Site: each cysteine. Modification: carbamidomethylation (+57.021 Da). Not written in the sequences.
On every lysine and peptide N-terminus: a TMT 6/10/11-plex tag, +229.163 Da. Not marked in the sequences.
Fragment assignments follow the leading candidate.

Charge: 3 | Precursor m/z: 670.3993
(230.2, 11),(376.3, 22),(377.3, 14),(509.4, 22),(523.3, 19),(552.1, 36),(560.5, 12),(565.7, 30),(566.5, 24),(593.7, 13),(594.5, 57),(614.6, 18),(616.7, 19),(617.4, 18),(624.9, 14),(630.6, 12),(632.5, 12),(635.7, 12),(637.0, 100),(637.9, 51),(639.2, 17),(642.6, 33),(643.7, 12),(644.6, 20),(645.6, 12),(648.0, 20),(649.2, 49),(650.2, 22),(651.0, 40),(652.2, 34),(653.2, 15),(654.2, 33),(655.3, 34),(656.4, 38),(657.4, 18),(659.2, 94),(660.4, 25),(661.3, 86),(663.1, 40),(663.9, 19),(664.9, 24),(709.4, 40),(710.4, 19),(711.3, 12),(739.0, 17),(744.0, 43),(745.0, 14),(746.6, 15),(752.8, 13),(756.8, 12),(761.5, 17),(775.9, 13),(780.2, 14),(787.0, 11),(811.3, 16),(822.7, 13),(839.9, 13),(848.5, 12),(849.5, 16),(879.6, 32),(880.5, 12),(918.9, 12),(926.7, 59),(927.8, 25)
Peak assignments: {"594.5": "b_7^2", "744.0": "b_10^2", "651.0": "b_8^2", "709.4": "y_4", "879.6": "y_6", "565.7": "b_6^2", "376.3": "y_1", "509.4": "b_5^2", "523.3": "y_2", "710.4": "y_4 isotope", "822.7": "y_5", "880.5": "y_6 isotope"}
Best match: KVCNGIGIGEFK, confident
Modified residues: only the fixed ones; Chemical formula: C82[13C]12H156N19[15N]3O23S; Calculated mass: 2008.1748 Da; Bonds covered: 6 of 11; Neutral mass: 2008.176 Da

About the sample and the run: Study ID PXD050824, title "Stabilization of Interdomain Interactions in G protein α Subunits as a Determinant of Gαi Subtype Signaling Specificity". organism=Homo sapiens. Protein digestion was performed with trypsin. Acquisition: CID on Orbitrap Fusion. MS2 resolution: low (0.5 m/z tolerance).